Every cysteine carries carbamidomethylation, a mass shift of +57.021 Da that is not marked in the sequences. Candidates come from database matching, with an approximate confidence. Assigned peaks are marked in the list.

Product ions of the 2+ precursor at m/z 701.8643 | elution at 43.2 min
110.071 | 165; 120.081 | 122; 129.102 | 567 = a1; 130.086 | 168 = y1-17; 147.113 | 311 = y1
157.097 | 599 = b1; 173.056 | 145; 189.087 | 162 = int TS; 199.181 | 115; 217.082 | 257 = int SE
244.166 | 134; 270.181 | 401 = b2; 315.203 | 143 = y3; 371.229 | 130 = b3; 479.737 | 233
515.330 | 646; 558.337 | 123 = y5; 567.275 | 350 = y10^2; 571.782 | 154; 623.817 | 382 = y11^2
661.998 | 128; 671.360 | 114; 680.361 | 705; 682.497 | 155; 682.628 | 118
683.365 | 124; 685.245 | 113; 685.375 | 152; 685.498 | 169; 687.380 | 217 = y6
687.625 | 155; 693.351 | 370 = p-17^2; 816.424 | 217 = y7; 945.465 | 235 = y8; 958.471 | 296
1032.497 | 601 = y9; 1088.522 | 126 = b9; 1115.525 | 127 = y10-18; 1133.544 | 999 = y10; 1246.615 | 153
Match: (carb)-LITSEEERSPAK
Estimated probability: 0.99
Elemental formula: C58H99N17O23
Calculated mass: 1401.7100 Da
Precursor error: +2.9 ppm
Intensity explained: 61%
Cleavages seen: 9 of 11
Species: Homo sapiens

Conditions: Organism(s): Homo sapiens. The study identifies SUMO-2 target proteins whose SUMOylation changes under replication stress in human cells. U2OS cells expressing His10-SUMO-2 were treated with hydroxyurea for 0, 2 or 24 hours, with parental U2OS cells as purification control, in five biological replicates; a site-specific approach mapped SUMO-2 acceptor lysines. Sample details: strain: U2OS; treatment: untreated; time: 0 h; extract: His10-SUMO-2 conjugate purification (denaturing). Protein cleavage by trypsin. Frag. method: HCD.